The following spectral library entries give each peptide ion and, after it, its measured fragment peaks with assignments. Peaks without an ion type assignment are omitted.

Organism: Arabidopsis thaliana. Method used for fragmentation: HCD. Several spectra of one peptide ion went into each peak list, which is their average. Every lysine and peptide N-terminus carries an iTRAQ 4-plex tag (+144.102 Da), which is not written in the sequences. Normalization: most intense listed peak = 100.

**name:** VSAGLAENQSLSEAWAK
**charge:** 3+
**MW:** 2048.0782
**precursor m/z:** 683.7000
# peak_mz,Int.,assignment
102.05,13,immonium E
145.11,27,intact tag
159.09,37,immonium W
201.09,15,internal-AE
217.08,17,internal-SE
244.18,10,b1
291.22,93,y1
362.25,92,y2
402.25,20,b3
459.27,100,b4
544.36,26,a5
548.33,33,y3
572.35,84,b5
619.37,24,y4
643.39,54,b6
772.43,23,b7
835.44,15,y6
$$$$
Estimated confidence: firm

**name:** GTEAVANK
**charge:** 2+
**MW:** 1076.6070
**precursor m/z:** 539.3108
# peak_mz,Int.,assignment
143.12,3,internal-AV-CO
145.11,29,intact tag
171.11,3,internal-AV
174.13,20,a1
201.09,5,internal-EA
202.13,29,b1
231.10,6,internal-TE
275.18,19,a2
285.17,8,b2-H2O
291.22,72,y1
302.14,6,internal-TEA
303.18,27,b2
388.23,24,y6++
404.23,23,a3
405.26,57,y2
414.21,14,b3-H2O
432.22,86,b3
475.26,7,a4
476.30,76,y3
485.25,15,b4-H2O
503.26,100,b4
530.31,5,precursor-H2O++
558.34,4,y4-NH3
574.33,8,a5
575.37,26,y4
584.31,4,b5-H2O
602.33,29,b5
646.40,24,y5
673.36,10,b6
757.43,4,y6-H2O
758.43,3,y6-H2O iso1
775.44,6,y6
876.49,4,y7
$$$$
Estimated confidence: firm